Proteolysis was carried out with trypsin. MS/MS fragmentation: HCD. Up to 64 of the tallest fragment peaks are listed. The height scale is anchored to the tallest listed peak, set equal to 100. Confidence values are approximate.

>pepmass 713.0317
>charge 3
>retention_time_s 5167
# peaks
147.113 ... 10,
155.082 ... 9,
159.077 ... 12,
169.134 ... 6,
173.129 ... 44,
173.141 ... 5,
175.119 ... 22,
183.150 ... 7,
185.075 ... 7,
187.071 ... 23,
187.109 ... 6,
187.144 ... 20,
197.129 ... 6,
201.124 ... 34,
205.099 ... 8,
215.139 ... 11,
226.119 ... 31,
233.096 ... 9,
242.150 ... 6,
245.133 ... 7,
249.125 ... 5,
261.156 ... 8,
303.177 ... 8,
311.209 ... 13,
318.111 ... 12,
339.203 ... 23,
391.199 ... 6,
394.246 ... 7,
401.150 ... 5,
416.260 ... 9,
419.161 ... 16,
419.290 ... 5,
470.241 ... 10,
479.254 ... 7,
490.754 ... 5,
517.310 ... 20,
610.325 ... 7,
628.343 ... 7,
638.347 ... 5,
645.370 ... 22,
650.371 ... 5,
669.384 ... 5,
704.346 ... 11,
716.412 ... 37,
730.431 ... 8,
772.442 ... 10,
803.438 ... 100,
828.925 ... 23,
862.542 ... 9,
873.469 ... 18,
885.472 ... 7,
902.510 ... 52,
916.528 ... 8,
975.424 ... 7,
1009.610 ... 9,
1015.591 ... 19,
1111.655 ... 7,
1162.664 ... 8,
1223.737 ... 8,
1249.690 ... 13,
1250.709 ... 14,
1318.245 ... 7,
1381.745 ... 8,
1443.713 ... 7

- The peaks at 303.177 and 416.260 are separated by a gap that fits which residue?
  The observed gap, 113.083, agrees with the residue mass of leucine or isoleucine (L/I), 113.084.

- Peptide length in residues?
  It has 20 residues.

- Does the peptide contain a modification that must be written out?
  No, there is none to report.

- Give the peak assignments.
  {"155.082": "PG internal", "159.077": "a2", "175.119": "y1", "187.071": "b2", "187.109": "VS internal", "187.144": "TI-CO internal", "197.129": "TI-H2O internal", "205.099": "MT-CO internal", "215.139": "TI internal", "226.119": "PGA internal", "233.096": "MT internal", "242.150": "IQ internal", "245.133": "LM internal", "303.177": "y2", "318.111": "b3", "339.203": "PGAL internal", "401.150": "b4-H2O", "416.260": "y3", "419.161": "b4", "470.241": "PGALM internal", "517.310": "y4", "628.343": "y5-NH3", "645.370": "y5", "716.412": "y6", "803.438": "y7", "885.472": "y8-NH3", "902.510": "y8", "975.424": "b10", "1015.591": "y9", "1162.664": "y10", "1249.690": "y11"}

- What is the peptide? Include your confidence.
  1) GEMTPGALMSFLVSAQTIQR [0.99]

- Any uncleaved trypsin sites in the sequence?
  Missed cleavages: none.

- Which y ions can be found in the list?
  y1, y2, y3, y4, y5, y6, y7, y8, y9, y10 and y11.

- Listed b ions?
  b2, b3, b4 and b10.